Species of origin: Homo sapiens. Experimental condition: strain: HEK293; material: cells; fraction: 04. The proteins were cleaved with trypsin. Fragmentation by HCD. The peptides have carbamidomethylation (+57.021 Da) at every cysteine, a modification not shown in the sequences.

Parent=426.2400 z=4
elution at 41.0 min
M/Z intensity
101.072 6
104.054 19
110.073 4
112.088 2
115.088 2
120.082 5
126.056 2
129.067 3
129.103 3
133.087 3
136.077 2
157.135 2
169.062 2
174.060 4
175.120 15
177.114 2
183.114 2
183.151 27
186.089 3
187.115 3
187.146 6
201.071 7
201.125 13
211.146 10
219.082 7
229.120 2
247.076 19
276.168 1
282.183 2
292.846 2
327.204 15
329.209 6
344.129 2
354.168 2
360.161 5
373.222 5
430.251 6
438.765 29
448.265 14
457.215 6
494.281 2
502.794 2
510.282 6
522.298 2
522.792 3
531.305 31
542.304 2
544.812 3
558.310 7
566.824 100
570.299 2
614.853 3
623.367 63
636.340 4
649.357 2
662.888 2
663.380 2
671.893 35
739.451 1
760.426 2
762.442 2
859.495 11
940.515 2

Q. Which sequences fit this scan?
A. MDLPLAGQPLRHPTR
Est. probability: 99%

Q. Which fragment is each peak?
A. y10 2+ at 566.824, y11 2+ at 623.367, y12 2+ at 671.893, y9 2+ at 531.305, y7 2+ at 438.765, int. LP-CO at 183.151, b2 at 247.076, immonium M at 104.054, y1 at 175.120, y12 3+ at 448.265, int. DL-CO at 201.125, y7-NH3 at 859.495, int. LP at 211.146, y10-NH3 2+ at 558.310, a2 at 219.082, y4 at 510.282, y7-NH3 2+ at 430.251, b4 at 457.215, immonium Q at 101.072, y3 at 373.222, b3 at 360.161, immonium H at 110.073, int. AG at 129.067, int. GQ at 186.089, y3 2+ at 187.115, y9-NH3 2+ at 522.792, y11-NH3 2+ at 614.853, b5 at 570.299, int. PLA at 282.183, y8 2+ at 502.794, y5-NH3 at 649.357, y6-NH3 at 762.442, y12-NH3 2+ at 663.380, y8-NH3 2+ at 494.281, y9-H2O 2+ at 522.298, int. DL at 229.120, a5 at 542.304, y7 3+ at 292.846, immonium R-NH3 at 112.088, y12-H2O 2+ at 662.888, y2 at 276.168

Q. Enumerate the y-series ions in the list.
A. y1, y2, y3, y4, y7, y8, y9, y10, y11 and y12.